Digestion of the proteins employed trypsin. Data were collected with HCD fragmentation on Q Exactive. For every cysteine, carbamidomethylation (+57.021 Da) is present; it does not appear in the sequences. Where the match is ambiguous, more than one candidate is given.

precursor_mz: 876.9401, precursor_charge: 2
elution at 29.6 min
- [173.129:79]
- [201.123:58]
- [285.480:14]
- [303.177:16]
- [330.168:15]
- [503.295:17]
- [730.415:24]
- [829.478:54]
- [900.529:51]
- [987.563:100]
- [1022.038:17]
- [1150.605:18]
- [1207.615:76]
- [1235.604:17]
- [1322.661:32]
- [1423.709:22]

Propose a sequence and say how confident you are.
- TVETDGYSAVQVTVGAR: high

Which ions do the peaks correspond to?
a2 (173.13), b2 (201.12), y3 (303.18), b3 (330.17), y5 (503.30), y7 (730.42), y8 (829.48), y9 (900.53), y10 (987.56), y11 (1150.61), y13 (1322.66), y14 (1423.71)

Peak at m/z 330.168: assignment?
m/z 330.168 is due to b3, that is, the first 3 residues (TVE), charge 1+.